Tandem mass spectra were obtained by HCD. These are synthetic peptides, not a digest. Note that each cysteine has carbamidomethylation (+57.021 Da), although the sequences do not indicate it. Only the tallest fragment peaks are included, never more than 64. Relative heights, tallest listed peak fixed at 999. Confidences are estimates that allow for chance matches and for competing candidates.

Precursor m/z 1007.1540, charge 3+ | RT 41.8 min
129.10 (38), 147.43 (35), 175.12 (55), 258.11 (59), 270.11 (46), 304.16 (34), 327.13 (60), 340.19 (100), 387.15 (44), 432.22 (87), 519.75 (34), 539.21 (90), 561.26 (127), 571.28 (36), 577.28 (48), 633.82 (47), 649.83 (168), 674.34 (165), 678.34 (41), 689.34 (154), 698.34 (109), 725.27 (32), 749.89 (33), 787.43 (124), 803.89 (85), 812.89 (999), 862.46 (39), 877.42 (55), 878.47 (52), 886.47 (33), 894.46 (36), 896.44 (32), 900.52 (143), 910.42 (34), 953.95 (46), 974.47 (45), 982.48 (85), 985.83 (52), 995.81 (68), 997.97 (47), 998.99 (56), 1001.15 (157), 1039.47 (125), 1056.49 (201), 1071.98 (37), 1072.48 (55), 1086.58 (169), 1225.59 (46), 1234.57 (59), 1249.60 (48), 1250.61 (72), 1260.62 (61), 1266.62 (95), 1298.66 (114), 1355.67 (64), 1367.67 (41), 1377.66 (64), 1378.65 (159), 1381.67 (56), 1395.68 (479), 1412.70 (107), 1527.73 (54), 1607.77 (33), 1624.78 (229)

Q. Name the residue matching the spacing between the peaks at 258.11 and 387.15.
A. With a residue mass of 129.04, glutamate (E) matches the gap of 129.04.

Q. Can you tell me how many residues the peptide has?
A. It has 27 residues.

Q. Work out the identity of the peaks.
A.
175.12	y1
258.11	b2
270.11	int. PDG
304.16	y2
327.13	int. PDGG
340.19	int. EPL
387.15	b3
432.22	y3
519.75	b9-H2O++
539.21	int. PDGGPD
561.26	y4
577.28	b10++
633.82	b11++
649.83	y11++
674.34	y5
678.34	y12++
689.34	b12-H2O++
698.34	b12++
787.43	y6
803.89	y15-H2O++
812.89	y15++
877.42	y16++
900.52	y7
910.42	b8-NH3
982.48	y18++
1001.15	p-H2O+++
1039.47	b9-NH3
1056.49	b9
1086.58	y9
1249.60	b11-NH3
1250.61	b11-NH3 M+1
1260.62	y23++
1266.62	b11
1298.66	y11
1355.67	y12
1367.67	a12
1377.66	b12-H2O
1378.65	b12-NH3
1381.67	y25++
1395.68	b12
1412.70	y13
1527.73	y14
1607.77	b14
1624.78	y15

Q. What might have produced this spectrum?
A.
* QEELAAREEPLEPDGGPDGELLLEQER (confidence 99%)

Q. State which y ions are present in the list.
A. y1, y2, y3, y4, y5, y6, y7, y9, y11, y12, y13, y14, y15, y16, y18, y23 and y25.

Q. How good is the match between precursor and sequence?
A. We calculate m/z 1007.1545, so the error is -0.5 ppm.

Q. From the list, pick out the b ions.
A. b2, b3, b9, b10, b11, b12 and b14.